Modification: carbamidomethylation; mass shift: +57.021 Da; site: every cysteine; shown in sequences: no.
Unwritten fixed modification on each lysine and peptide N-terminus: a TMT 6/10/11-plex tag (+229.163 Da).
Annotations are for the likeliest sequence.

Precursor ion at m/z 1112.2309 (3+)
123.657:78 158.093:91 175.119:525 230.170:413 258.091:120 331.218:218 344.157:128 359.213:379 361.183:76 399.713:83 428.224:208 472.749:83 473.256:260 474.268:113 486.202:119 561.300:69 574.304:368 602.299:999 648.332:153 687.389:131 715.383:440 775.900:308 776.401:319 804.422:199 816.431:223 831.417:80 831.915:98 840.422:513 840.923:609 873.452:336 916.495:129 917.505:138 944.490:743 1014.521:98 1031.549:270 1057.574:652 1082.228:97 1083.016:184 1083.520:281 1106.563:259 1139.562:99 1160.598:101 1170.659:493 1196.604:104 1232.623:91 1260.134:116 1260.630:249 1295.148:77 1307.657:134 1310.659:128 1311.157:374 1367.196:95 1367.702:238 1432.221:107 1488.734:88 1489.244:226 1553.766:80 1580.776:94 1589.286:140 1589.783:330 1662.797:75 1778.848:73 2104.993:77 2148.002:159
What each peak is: 158.093: y1-NH3; 175.119: y1; 230.170: cleaved tag; 258.091: internal PC; 331.218: a1; 344.157: y3-NH3; 359.213: b1; 361.183: y3; 473.256: b2; 474.268: y4; 486.202: internal PCLD; 561.300: y5; 574.304: a3; 602.299: b3; 648.332: y6; 687.389: a4; 715.383: b4; 775.900: y14++; 776.401: y14++ isotope; 804.422: y8; 816.431: b5; 831.417: y15-H2O++; 831.915: y15-NH3++; 840.422: y15++; 840.923: y15++ isotope; 873.452: b6; 916.495: a7; 917.505: y9; 944.490: b7; 1014.521: b16++; 1031.549: y10; 1057.574: b8; 1083.016: y19++; 1083.520: y19++ isotope; 1106.563: parent-NH3+++; 1139.562: y20++; 1160.598: y11; 1170.659: b9; 1260.134: y23++; 1260.630: y23++ isotope; 1307.657: y12; 1310.659: y24++; 1311.157: y24++ isotope; 1367.196: y25++; 1367.702: y25++ isotope; 1488.734: y27++; 1489.244: y27++ isotope; 1580.776: b27++; 1662.797: y15-NH3; 2148.002: y19-NH3
ID: ENEITGALLPCLDESRFENLGVSSLGER
Estimated confidence: 99%
Elemental formula: C139[13C]4H233N38[15N]O50S
Monoisotopic mass: 3333.6714 Da
Explained intensity: 89%
Cleavages seen: 21 of 27
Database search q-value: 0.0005
Protein: Deoxynucleoside triphosphate triphosphohydrolase SAMHD1 (SAMHD1, Q9Y3Z3)
Location: 70-97
Neutral mass: 3333.671 Da

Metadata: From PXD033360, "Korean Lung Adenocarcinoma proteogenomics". The sample was sourced from Homo sapiens. Sample details: material: lung tissue; clinical group: never-smoker lung adenocarcinoma without EGFR or ALK alteration; extract: tryptic peptides, high-pH reversed-phase fraction, global proteome; fraction: 7. The digest was prepared with trypsin. Fragment spectra were generated by HCD and measured on Q Exactive.